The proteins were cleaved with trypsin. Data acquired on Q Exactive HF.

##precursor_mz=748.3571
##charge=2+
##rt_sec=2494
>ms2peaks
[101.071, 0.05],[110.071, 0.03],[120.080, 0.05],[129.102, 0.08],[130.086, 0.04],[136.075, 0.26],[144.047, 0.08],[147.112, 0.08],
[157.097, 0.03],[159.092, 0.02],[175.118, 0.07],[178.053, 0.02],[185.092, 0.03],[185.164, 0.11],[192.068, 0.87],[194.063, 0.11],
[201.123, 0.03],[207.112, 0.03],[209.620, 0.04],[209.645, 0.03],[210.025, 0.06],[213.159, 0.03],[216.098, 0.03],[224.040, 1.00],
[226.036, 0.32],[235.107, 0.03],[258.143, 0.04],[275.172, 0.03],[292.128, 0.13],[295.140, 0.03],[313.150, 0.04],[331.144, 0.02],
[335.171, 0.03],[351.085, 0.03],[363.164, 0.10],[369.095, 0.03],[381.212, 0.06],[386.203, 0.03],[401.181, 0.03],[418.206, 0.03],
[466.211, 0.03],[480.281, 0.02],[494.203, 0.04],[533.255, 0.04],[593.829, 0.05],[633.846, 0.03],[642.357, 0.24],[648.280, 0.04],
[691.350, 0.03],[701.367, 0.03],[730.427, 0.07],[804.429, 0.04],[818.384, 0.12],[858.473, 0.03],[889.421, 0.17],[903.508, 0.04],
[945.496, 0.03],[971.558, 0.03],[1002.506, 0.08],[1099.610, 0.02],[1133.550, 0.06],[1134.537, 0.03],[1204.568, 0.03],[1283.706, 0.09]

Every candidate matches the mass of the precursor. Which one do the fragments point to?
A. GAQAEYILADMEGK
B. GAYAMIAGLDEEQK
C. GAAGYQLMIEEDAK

GAYAMIAGLDEEQK, candidate B.

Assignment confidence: 99%
Peaks accounted for:
136.075 Imm-Y
889.421 y8
292.128 b3
818.384 y7
363.164 b4
147.112 y1
129.102 y1-18
1002.506 y9
1133.550 y10
101.071 a2
533.255 y4
494.203 b5
130.086 y1-17
648.280 y5
258.143 y2-17
275.172 y2
335.171 a4
466.211 a5
401.181 y7-17^2+
386.203 y3-18